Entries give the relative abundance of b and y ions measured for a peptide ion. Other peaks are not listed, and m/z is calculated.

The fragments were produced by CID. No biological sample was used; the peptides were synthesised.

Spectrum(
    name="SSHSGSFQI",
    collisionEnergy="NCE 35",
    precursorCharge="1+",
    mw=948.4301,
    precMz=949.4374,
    peaks=[(312.13, 4, "b3+"), (399.16, 7, "b4+"), (407.23, 2, "y3+"), (456.18, 4, "b5+"), (543.22, 13, "b6+"), (551.28, 2, "y5+"), (638.31, 12, "y6+"), (690.28, 42, "b7+"), (775.37, 88, "y7+"), (818.34, 100, "b8+"), (862.41, 2, "y8+")]
)

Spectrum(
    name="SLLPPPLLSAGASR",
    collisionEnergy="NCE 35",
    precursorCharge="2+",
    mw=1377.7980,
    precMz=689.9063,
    peaks=[(201.12, 1, "b2+"), (262.15, 1, "y2+"), (314.21, 2, "b3+"), (331.19, 1, "y7++"), (333.19, 1, "y3+"), (387.73, 1, "y8++"), (390.21, 1, "y4+"), (411.26, 1, "b4+"), (436.25, 1, "y9++"), (461.25, 1, "y5+"), (484.78, 1, "y10++"), (508.31, 1, "b5+"), (533.31, 100, "y11++"), (548.28, 1, "y6+"), (589.85, 15, "y12++"), (605.37, 1, "b6+"), (646.39, 1, "y13++"), (661.36, 1, "y7+"), (718.45, 1, "b7+"), (774.45, 1, "y8+"), (831.53, 1, "b8+"), (871.50, 1, "y9+"), (918.57, 1, "b9+"), (968.55, 2, "y10+"), (989.60, 1, "b10+"), (1046.62, 1, "b11+"), (1065.61, 14, "y11+"), (1117.66, 1, "b12+"), (1178.69, 1, "y12+"), (1204.69, 1, "b13+")]
)

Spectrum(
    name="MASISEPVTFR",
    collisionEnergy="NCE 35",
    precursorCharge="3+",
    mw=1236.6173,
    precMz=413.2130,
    peaks=[(161.60, 1, "y2++"), (175.12, 17, "y1+"), (203.08, 24, "b2+"), (212.12, 7, "y3++"), (290.12, 6, "b3+"), (310.18, 100, "y5++"), (322.19, 4, "y2+"), (418.22, 3, "y7++"), (423.24, 13, "y3+"), (474.76, 5, "y8++"), (490.23, 9, "b5+"), (518.28, 44, "y9++"), (522.30, 10, "y4+"), (553.80, 14, "y10++"), (619.28, 71, "b6+"), (619.36, 71, "y5+"), (716.33, 3, "b7+"), (748.40, 1, "y6+"), (815.40, 1, "b8+"), (835.43, 4, "y7+")]
)

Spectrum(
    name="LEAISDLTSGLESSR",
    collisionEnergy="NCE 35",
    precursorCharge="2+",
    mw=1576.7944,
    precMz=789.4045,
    peaks=[(243.13, 9, "b2+"), (262.15, 3, "y2+"), (314.17, 21, "b3+"), (349.18, 18, "y3+"), (368.19, 1, "y7++"), (427.26, 13, "b4+"), (475.25, 1, "y9++"), (478.23, 31, "y4+"), (514.29, 5, "b5+"), (532.76, 1, "y10++"), (576.28, 2, "y11++"), (591.31, 13, "y5+"), (629.31, 21, "b6+"), (632.82, 2, "y12++"), (648.33, 56, "y6+"), (668.34, 18, "y13++"), (732.86, 2, "y14++"), (735.36, 71, "y7+"), (742.40, 29, "b7+"), (836.41, 80, "y8+"), (843.45, 20, "b8+"), (930.48, 14, "b9+"), (949.49, 29, "y9+"), (987.50, 8, "b10+"), (1064.52, 33, "y10+"), (1100.58, 19, "b11+"), (1151.55, 100, "y11+"), (1229.63, 18, "b12+"), (1264.64, 15, "y12+"), (1316.66, 4, "b13+"), (1335.68, 16, "y13+"), (1403.69, 1, "b14+"), (1464.72, 1, "y14+")]
)

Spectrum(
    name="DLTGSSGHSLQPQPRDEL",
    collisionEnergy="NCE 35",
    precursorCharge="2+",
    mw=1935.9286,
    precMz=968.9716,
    peaks=[(330.17, 1, "b3+"), (376.17, 1, "y3+"), (387.19, 1, "b4+"), (474.22, 1, "b5+"), (478.23, 1, "b10++"), (532.27, 1, "y4+"), (542.26, 1, "b11++"), (548.29, 1, "y9++"), (561.25, 1, "b6+"), (618.27, 1, "b7+"), (629.33, 27, "y5+"), (660.34, 2, "y11++"), (688.85, 1, "y12++"), (703.34, 1, "b14++"), (732.37, 2, "y13++"), (755.33, 10, "b8+"), (757.38, 3, "y6+"), (775.88, 4, "y14++"), (781.39, 4, "b15++"), (804.39, 9, "y15++"), (838.90, 12, "b16++"), (842.36, 8, "b9+"), (854.44, 100, "y7+"), (903.42, 21, "b17++"), (911.46, 47, "y17++"), (955.45, 9, "b10+"), (982.50, 8, "y8+"), (1083.51, 50, "b11+"), (1095.58, 12, "y9+"), (1180.56, 1, "b12+"), (1182.61, 25, "y10+"), (1308.62, 18, "b13+"), (1319.67, 6, "y11+"), (1376.69, 6, "y12+"), (1405.67, 1, "b14+"), (1463.72, 4, "y13+"), (1550.76, 1, "y14+"), (1561.77, 1, "b15+"), (1607.78, 2, "y15+"), (1676.80, 1, "b16+"), (1708.82, 1, "y16+")]
)

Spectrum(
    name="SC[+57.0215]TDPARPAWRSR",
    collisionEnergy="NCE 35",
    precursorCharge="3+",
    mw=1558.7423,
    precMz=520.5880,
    peaks=[(175.12, 2, "y1+"), (209.63, 1, "y3++"), (248.07, 10, "b2+"), (262.15, 2, "y2+"), (338.19, 1, "y5++"), (349.12, 2, "b3+"), (386.71, 6, "y6++"), (418.25, 2, "y3+"), (443.20, 1, "b8++"), (464.14, 9, "b4+"), (478.72, 2, "b9++"), (548.81, 100, "y9++"), (561.20, 1, "b5+"), (604.33, 1, "y4+"), (606.32, 7, "y10++"), (632.23, 1, "b6+"), (649.81, 4, "b11++"), (656.85, 51, "y11++"), (675.37, 1, "y5+"), (693.32, 7, "b12++"), (736.86, 2, "y12++"), (772.42, 3, "y6+"), (788.34, 2, "b7+"), (885.39, 1, "b8+"), (928.52, 1, "y7+"), (956.43, 1, "b9+"), (1142.50, 1, "b10+"), (1312.69, 1, "y11+")]
)

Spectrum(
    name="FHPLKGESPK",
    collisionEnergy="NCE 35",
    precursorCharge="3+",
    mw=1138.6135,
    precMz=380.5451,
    peaks=[(122.59, 1, "y2++"), (166.10, 4, "y3++"), (191.60, 1, "b3++"), (230.62, 1, "y4++"), (259.13, 2, "y5++"), (285.13, 100, "b2+"), (312.19, 2, "b5++"), (323.18, 4, "y6++"), (340.70, 1, "b6++"), (379.72, 1, "y7++"), (382.19, 1, "b3+"), (405.22, 1, "b7++"), (448.73, 1, "b8++"), (460.24, 2, "y4+"), (495.27, 4, "b4+"), (496.78, 10, "y9++"), (497.26, 11, "b9++"), (517.26, 16, "y5+"), (623.37, 2, "b5+"), (645.36, 13, "y6+"), (680.39, 1, "b6+"), (758.44, 2, "y7+"), (809.43, 1, "b7+"), (855.49, 1, "y8+"), (896.46, 1, "b8+")]
)

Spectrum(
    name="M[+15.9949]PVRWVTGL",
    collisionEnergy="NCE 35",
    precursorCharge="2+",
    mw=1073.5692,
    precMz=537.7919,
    peaks=[(189.12, 17, "y2+"), (245.10, 13, "b2+"), (250.64, 1, "b4++"), (290.17, 45, "y3+"), (344.16, 17, "b3+"), (366.21, 1, "y6++"), (389.24, 8, "y4+"), (393.21, 11, "b6++"), (415.75, 1, "y7++"), (443.73, 85, "b7++"), (464.27, 4, "y8++"), (472.24, 49, "b8++"), (500.26, 14, "b4+"), (575.32, 6, "y5+"), (686.34, 10, "b5+"), (731.42, 30, "y6+"), (785.41, 100, "b6+"), (830.49, 17, "y7+"), (886.46, 33, "b7+"), (927.54, 9, "y8+"), (943.48, 9, "b8+")]
)

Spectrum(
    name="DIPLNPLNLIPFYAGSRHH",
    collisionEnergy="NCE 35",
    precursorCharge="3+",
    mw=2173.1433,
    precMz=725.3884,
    peaks=[(225.12, 1, "y3++"), (229.12, 4, "b2+"), (293.14, 1, "y2+"), (297.15, 1, "y5++"), (326.17, 4, "b3+"), (414.20, 1, "y7++"), (439.26, 3, "b4+"), (449.24, 1, "y3+"), (487.73, 2, "y8++"), (536.26, 6, "y9++"), (536.27, 6, "y4+"), (553.30, 6, "b5+"), (592.80, 4, "y10++"), (593.29, 3, "y5+"), (664.33, 4, "y6+"), (706.37, 4, "y12++"), (762.91, 3, "y13++"), (763.43, 2, "b7+"), (811.43, 71, "y14++"), (827.39, 3, "y7+"), (868.46, 50, "y15++"), (877.48, 2, "b8+"), (925.00, 14, "y16++"), (941.51, 2, "b17++"), (973.52, 100, "y17++"), (974.46, 38, "y8+"), (990.56, 1, "b9+"), (1010.04, 2, "b18++"), (1071.51, 1, "y9+"), (1103.65, 1, "b10+"), (1184.60, 1, "y10+"), (1200.70, 1, "b11+"), (1297.68, 1, "y11+"), (1347.77, 1, "b12+"), (1524.81, 1, "y13+"), (1638.89, 1, "b15+")]
)